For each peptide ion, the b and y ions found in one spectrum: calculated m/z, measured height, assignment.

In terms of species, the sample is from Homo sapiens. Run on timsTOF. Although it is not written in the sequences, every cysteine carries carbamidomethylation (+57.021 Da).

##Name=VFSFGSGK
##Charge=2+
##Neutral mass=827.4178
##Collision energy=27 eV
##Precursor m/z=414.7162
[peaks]
- {291.17, 52} <y(3)>
- {348.19, 60} <y(4)>
- {495.26, 30} <y(5)>
- {582.29, 100} <y(6)>
- {729.36, 24} <y(7)>

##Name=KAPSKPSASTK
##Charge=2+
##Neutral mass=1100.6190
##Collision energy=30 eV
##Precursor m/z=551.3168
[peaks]
- {493.26, 56} <y(5)>
- {590.31, 100} <y(6)>
- {696.40, 34} <b(7)>
- {718.41, 32} <y(7)>
- {805.44, 30} <y(8)>
- {854.47, 32} <b(9)>
- {902.49, 54} <y(9)>

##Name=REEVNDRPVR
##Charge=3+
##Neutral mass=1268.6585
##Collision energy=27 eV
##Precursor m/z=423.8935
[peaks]
- {264.17, 82} <y(4)^2+>
- {321.69, 79} <y(5)^2+>
- {371.24, 64} <y(3)>
- {415.19, 67} <b(3)>
- {428.24, 48} <y(7)^2+>
- {450.22, 90} <b(7)^2+>
- {514.26, 70} <b(4)>
- {527.34, 62} <y(4)>
- {548.28, 96} <b(9)^2+>
- {557.29, 100} <y(9)^2+>
- {628.30, 23} <b(5)>
- {743.33, 45} <b(6)>
- {1113.56, 36} <y(9)>

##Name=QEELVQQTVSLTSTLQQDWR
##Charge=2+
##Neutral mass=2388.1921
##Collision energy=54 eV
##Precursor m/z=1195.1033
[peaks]
- {500.24, 100} <b(4)>
- {599.30, 56} <b(5)>
- {727.36, 67} <b(6)>
- {845.43, 85} <y(6)>
- {855.42, 62} <b(7)>
- {946.47, 15} <y(7)>
- {956.47, 60} <b(8)>
- {1033.51, 53} <y(8)>
- {1134.55, 44} <y(9)>
- {1247.64, 67} <y(10)>
- {1334.67, 58} <y(11)>
- {1433.74, 33} <y(12)>

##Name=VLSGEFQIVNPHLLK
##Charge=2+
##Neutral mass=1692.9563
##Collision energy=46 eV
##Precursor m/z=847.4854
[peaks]
- {357.21, 95} <b(4)>
- {373.28, 51} <y(3)>
- {486.26, 45} <b(5)>
- {510.34, 100} <y(4)>
- {607.39, 95} <y(5)>
- {633.32, 51} <b(6)>
- {721.44, 43} <y(6)>
- {761.38, 50} <b(7)>
- {820.50, 81} <y(7)>
- {874.47, 35} <b(8)>
- {933.59, 48} <y(8)>
- {973.54, 45} <b(9)>
- {1061.65, 34} <y(9)>
- {1208.71, 49} <y(10)>
- {1394.78, 42} <y(12)>
- {1481.81, 47} <y(13)>

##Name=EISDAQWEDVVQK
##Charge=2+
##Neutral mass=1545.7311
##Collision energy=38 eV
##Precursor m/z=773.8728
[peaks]
- {374.24, 100} <y(3)>
- {445.19, 41} <b(4)>
- {473.31, 56} <y(4)>
- {516.23, 42} <b(5)>
- {588.34, 31} <y(5)>
- {644.29, 54} <b(6)>
- {717.38, 51} <y(6)>
- {830.37, 41} <b(7)>
- {903.46, 54} <y(7)>
- {959.41, 46} <b(8)>
- {1031.52, 35} <y(8)>
- {1074.44, 5} <b(9)>
- {1102.55, 53} <y(9)>
- {1173.51, 11} <b(10)>
- {1217.58, 25} <y(10)>
- {1304.61, 11} <y(11)>

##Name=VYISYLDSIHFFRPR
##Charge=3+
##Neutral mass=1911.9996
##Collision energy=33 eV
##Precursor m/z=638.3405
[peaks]
- {263.14, 32} <b(2)>
- {428.27, 41} <y(3)>
- {430.24, 44} <y(6)^2+>
- {530.30, 68} <y(8)^2+>
- {575.34, 60} <y(4)>
- {587.81, 51} <y(9)^2+>
- {644.35, 95} <y(10)^2+>
- {722.41, 22} <y(5)>
- {725.88, 47} <y(11)^2+>
- {769.40, 56} <y(12)^2+>
- {825.94, 100} <y(13)^2+>
- {859.47, 21} <y(6)>
- {907.47, 34} <y(14)^2+>
- {1174.61, 18} <y(9)>

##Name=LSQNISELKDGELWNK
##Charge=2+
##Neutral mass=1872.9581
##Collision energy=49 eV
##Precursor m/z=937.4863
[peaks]
- {556.31, 91} <b(5)>
- {560.32, 59} <y(4)>
- {689.36, 100} <y(5)>
- {746.38, 22} <y(6)>
- {772.38, 49} <b(7)>
- {861.41, 65} <y(7)>
- {1128.59, 62} <b(10)>
- {1231.63, 75} <y(10)>

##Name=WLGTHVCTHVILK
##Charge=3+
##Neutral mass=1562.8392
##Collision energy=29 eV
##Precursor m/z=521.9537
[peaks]
- {260.20, 42} <y(2)>
- {300.17, 27} <b(2)>
- {373.28, 21} <y(3)>
- {472.35, 62} <y(4)>
- {485.28, 78} <y(8)^2+>
- {546.76, 58} <b(9)^2+>
- {553.81, 76} <y(9)^2+>
- {596.29, 65} <b(10)^2+>
- {604.33, 58} <y(10)^2+>
- {609.41, 66} <y(5)>
- {632.85, 100} <y(11)^2+>
- {689.39, 78} <y(12)^2+>
- {694.37, 17} <b(6)>
- {870.49, 21} <y(7)>
- {969.55, 39} <y(8)>

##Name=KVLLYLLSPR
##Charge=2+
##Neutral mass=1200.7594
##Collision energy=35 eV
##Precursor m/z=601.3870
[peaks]
- {272.17, 48} <y(2)>
- {341.25, 46} <b(3)>
- {359.20, 40} <y(3)>
- {454.34, 7} <b(4)>
- {472.29, 85} <y(4)>
- {585.37, 67} <y(5)>
- {617.40, 22} <b(5)>
- {730.49, 67} <b(6)>
- {748.44, 100} <y(6)>
- {843.57, 63} <b(7)>
- {861.52, 40} <y(7)>
- {974.60, 58} <y(8)>
- {1073.67, 83} <y(9)>